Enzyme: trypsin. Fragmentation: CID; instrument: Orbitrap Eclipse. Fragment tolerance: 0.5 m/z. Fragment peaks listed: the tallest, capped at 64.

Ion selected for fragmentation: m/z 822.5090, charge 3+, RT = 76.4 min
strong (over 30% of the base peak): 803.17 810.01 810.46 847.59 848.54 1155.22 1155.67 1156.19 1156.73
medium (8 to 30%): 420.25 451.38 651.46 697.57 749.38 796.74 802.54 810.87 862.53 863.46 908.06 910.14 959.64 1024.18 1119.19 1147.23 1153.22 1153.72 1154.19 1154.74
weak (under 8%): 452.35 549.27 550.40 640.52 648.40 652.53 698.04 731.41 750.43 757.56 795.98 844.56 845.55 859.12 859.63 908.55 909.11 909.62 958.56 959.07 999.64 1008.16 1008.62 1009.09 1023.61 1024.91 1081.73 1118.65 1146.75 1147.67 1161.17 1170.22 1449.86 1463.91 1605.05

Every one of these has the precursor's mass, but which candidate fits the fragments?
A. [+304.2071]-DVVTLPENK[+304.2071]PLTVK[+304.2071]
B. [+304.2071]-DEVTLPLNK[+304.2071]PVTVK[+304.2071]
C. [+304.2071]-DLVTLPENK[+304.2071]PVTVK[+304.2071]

B, sequence [+304.2071]-DEVTLPLNK[+304.2071]PVTVK[+304.2071].

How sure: high, 99%
Ions assigned: y1 = 451.38, y2 = 550.40, y3 = 651.46, y5 = 847.59, y6 2+ = 640.52, y7 2+ = 697.57, y9 2+ = 802.54, y13 2+ = 1023.61, b1 = 420.25, b2 = 549.27, b3 = 648.40, b4 = 749.38, b5 = 862.53, b9 2+ = 810.01, b11 2+ = 908.06, b12 2+ = 958.56, b13 2+ = 1008.16, b4-H2O = 731.41, b5-H2O = 844.56, y1 isotope = 452.35, y3 isotope = 652.53, y5 isotope = 848.54, b5 isotope = 863.46